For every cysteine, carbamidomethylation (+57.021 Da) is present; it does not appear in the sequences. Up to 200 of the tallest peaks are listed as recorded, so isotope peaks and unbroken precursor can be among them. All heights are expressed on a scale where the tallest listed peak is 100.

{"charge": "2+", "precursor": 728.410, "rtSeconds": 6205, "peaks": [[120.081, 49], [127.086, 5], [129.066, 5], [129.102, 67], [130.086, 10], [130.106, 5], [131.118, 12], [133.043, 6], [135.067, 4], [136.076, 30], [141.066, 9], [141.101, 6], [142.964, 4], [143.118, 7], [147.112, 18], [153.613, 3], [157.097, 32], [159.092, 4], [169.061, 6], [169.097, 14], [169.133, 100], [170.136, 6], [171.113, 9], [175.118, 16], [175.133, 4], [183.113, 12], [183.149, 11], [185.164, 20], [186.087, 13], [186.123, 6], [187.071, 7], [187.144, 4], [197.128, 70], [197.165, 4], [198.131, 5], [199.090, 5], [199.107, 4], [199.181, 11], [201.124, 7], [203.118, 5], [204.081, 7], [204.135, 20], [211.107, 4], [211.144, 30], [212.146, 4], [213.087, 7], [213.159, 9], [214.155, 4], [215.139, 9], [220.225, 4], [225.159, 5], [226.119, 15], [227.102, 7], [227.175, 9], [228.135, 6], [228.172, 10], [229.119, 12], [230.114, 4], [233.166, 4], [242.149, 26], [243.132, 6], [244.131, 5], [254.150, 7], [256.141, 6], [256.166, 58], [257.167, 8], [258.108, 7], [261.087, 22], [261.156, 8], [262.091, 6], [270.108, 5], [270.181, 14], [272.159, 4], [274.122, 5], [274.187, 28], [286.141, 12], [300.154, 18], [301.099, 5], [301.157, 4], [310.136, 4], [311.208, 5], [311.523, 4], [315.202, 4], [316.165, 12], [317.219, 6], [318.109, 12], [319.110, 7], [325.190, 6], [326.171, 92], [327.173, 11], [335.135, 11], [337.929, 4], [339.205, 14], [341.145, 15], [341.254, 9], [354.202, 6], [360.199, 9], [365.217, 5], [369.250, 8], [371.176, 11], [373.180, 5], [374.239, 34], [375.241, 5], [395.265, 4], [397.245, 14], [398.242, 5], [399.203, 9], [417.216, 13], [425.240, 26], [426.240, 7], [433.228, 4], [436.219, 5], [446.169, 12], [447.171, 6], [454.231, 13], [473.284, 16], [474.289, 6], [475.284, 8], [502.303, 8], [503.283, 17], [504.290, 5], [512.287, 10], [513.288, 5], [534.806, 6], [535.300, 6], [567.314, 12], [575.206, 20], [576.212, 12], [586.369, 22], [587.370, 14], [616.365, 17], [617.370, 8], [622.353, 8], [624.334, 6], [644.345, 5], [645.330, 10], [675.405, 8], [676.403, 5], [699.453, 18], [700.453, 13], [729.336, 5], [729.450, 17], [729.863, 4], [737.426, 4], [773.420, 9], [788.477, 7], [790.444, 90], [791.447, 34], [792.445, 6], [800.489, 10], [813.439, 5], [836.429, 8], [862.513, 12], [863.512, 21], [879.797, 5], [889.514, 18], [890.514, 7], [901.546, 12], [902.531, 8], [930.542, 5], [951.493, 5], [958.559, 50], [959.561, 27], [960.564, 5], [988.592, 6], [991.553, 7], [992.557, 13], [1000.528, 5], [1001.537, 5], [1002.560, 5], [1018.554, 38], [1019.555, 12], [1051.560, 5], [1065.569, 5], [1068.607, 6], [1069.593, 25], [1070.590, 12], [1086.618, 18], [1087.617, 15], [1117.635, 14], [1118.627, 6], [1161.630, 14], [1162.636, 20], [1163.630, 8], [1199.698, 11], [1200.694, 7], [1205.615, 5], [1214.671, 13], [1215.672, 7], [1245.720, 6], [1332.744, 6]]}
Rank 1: AGIPVEVPAFTLNK
Estimated confidence: 0.90
Molecular formula: C68H110N16O19
Monoisotopic mass: 1454.8133 Da
Share of listed intensity explained: 28%
Backbone bonds with an ion: 11 of 13
Precursor neutral mass: 1454.805 Da
Order taken from the database: A1-G2, P8-A9
What each peak is: 120.081: imm. F, 129.066: b2, 129.102: y1-H2O, 130.086: y1-NH3, 130.106: y1-H2O isotope, 147.112: y1, 214.155: a3, 242.149: b3, 244.131: y2-NH3, 261.156: y2, 311.208: a4, 316.165: int(PAF), 326.171: int(PVE), 327.173: int(PVE) isotope, 339.205: b4, 374.239: y3, 375.241: y3 isotope, 425.240: int(PVEV), 426.240: int(PVEV) isotope, 475.284: y4, 567.314: b6, 622.353: y5, 773.420: y7-NH3, 790.444: y7, 791.447: y7 isotope, 792.445: y7 2nd isotope, 889.514: y8, 890.514: y8 isotope, 1018.554: y9, 1019.555: y9 isotope, 1117.635: y10, 1214.671: y11, 1215.672: y11 isotope

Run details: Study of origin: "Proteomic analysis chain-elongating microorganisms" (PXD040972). Recorded for this sample: organism: Clostridium kluyveri-dominated enrichment culture; material: cell pellet; medium: mineral medium. The proteins had been digested by trypsin. Instrument and fragmentation method: Q Exactive, HCD.